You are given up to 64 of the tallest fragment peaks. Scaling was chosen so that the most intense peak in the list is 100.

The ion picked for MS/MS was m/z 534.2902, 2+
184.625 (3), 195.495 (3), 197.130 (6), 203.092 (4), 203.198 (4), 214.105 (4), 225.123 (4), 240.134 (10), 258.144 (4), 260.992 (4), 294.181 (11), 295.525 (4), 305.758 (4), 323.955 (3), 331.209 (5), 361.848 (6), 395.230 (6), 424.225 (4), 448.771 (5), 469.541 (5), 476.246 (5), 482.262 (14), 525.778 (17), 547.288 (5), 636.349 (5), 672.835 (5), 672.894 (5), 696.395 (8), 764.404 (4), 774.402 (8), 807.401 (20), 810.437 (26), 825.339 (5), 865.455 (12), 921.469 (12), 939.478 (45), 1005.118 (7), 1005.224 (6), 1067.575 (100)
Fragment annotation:
mz,ion
294.181,y2
395.230,y3
482.262,y4
696.395,y6
810.437,y7
939.478,y8
258.144,b2
774.402,b7
921.469,b8
240.134,b2-H2O
525.778,p-NH3++
1067.575,p
Putative peptide: KENTLSTFK (confidence 0.99)
PTMs: none
Molecular formula: C47H78N12O16
Monoisotopic mass: 1066.5659 Da
Mass error: -0.0 ppm
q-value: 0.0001
Source protein: Bud site selection protein 27 (BUD27, P43573)
Order not shown by the fragments: T4-L5

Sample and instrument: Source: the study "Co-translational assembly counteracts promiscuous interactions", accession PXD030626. The sample is from Saccharomyces cerevisiae. Strep-Tactin affinity pull-down eluates reduced (TCEP), alkylated (IAA), S-trap tryptic digestion, OASIS desalting; nano-LC C18 (50 cm) 90 min gradient, data-dependent HCD on Orbitrap Fusion Lumos. Proteins were cut into peptides with trypsin. Instrument = Orbitrap Fusion Lumos. Peaks come from MaxQuant's processed lists, in which most multiply charged fragments are given as 1+.